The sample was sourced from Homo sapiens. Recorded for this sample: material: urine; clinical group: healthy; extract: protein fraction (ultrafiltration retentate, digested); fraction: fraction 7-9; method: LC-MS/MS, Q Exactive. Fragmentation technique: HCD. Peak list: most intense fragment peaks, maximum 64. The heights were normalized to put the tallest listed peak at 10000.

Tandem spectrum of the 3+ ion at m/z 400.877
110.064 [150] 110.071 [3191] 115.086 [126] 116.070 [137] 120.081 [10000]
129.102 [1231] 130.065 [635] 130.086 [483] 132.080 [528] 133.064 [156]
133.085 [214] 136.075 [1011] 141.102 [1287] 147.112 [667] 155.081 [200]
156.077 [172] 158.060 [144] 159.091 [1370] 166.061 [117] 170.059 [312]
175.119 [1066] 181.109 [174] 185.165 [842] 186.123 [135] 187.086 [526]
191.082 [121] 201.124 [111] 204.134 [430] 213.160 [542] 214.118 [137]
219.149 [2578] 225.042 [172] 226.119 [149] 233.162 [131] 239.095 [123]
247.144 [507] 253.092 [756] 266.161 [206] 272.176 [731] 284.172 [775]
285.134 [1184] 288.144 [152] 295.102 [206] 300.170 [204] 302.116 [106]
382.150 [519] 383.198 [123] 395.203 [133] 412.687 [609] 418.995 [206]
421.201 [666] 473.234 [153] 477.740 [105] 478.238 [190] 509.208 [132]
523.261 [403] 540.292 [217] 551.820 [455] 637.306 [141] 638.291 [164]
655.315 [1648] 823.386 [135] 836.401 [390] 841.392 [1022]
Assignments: 110.071 [immonium H], 120.081 [immonium F], 129.102 [y1-H2O], 130.086 [y1-NH3], 147.112 [y1], 159.091 [immonium W], 185.165 [int(VL-CO)], 213.160 [int(VL)], 219.149 [a2], 247.144 [b2], 266.161 [y2-H2O], 272.176 [int(LW-CO)], 284.172 [y2], 300.170 [int(LW)], 395.203 [prec-NH3³⁺], 412.687 [y6-NH3²⁺], 421.201 [y6²⁺], 477.740 [y7²⁺], 509.208 [int(DQQH)], 523.261 [y4-NH3], 540.292 [y4], 637.306 [y5-H2O], 638.291 [y5-NH3], 655.315 [y5], 823.386 [y6-H2O], 841.392 [y6]
Ranked matches: {"FVLWDQQHK": "99%"}
Modified residues: none
Formula: C57H81N15O14
Share of listed intensity explained: 69%
From protein: Plasma protease C1 inhibitor (SERPING1, P05155)
Position in protein: 479-487
Order not fixed by the main ion series: F1-V2